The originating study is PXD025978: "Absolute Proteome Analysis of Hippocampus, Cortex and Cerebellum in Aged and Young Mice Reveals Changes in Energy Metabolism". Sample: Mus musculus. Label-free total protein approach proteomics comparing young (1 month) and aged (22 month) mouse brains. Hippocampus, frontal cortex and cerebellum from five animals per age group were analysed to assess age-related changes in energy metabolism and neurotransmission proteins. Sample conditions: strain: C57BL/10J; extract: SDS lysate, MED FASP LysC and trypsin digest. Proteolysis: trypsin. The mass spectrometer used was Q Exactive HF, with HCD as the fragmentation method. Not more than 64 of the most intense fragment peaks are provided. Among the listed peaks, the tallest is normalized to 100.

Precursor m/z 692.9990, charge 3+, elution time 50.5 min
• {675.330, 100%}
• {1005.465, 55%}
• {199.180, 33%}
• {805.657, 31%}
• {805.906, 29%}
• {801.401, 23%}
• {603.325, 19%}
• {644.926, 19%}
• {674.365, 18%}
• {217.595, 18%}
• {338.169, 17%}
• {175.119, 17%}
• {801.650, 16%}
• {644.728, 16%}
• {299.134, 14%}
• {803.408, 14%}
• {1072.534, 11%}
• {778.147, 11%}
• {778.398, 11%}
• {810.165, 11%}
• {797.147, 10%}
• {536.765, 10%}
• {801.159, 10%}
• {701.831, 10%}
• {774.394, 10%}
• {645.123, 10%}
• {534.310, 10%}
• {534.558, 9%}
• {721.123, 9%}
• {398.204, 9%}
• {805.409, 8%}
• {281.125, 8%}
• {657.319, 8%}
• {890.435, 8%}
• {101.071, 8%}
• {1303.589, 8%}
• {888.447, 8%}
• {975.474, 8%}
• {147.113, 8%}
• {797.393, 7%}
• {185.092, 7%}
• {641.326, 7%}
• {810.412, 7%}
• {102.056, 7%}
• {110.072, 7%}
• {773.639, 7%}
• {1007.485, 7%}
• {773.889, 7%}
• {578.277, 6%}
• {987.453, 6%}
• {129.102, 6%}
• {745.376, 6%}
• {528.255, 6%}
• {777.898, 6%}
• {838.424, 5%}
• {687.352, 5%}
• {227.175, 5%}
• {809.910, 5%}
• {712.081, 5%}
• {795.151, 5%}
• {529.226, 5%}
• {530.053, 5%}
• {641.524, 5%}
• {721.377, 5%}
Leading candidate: RIAFDAESDPSNVPGSGTEK
Estimated probability: 99%
Chemical formula: C87H137N25O34 | Monoisotopic mass: 2075.9760 Da | Mass error: -0.4 ppm | Source protein: Engulfment and cell motility protein 2 (Elmo2, Q8BHL5) | Taxon: Mus musculus | Stretches of unproven order: R1-D5, G15-E19
Fragment matches: 675.330: y7, 1005.465: b9, 603.325: b5, 674.365: b6, 338.169: y7 2+, 299.134: int(PSN), 803.408: b7, 1072.534: y11, 536.765: y11 2+, 701.831: b13 2+, 774.394: y8, 398.204: int(PSNV), 281.125: int(PSN-H2O), 657.319: y7-H2O, 890.435: b8, 1303.589: b12, 888.447: y9, 975.474: y10, 147.113: y1, 185.092: int(PS), 102.056: immonium E, 578.277: y6, 987.453: b9-H2O, 129.102: y1-H2O, 528.255: y11-NH3 2+, 529.226: int(PGSGTE)